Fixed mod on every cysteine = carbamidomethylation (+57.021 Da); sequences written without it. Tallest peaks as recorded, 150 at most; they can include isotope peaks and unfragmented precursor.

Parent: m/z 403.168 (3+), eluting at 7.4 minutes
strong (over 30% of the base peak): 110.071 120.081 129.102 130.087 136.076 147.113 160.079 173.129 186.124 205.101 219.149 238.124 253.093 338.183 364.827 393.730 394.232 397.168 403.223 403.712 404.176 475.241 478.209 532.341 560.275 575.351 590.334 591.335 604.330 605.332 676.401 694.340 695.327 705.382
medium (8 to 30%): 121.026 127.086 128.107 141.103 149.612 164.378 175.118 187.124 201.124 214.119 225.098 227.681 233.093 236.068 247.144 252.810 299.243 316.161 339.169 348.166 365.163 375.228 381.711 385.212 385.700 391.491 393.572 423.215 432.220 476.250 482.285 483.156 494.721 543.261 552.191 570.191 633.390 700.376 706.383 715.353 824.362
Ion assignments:
175.118,y1
338.183,y2
475.241,y3
238.124,y3 2+
695.327,y5
348.166,y5 2+
824.362,y6
478.209,y7 2+
364.827,y8 3+
253.093,b2
570.191,b5
552.191,b5-H2O
225.098,a2
397.168,precursor-H2O 3+
110.071,immonium H
136.076,immonium Y
365.163,y8 3+ 13C
Candidates:
1. DHMEGYHYR | 99%
Mods: none; Molecular formula: C52H70N16O16S; Bond coverage: 8 of 8; Protein match: Trophoblast glycoprotein (TPBG, Q13641); Protein positions: 394-402; Species: Homo sapiens; Order not shown by the fragments: none

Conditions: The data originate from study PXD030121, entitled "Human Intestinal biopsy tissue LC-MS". Origin (species): Homo sapiens. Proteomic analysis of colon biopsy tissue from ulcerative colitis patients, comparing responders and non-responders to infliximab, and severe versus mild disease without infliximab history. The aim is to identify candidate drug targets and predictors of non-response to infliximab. Experimental condition: material: colon biopsy tissue; clinical group: severe ulcerative colitis; treatment: none (no infliximab history). The sample was digested using trypsin. Instrument and fragmentation method: Orbitrap Exploris 480, HCD.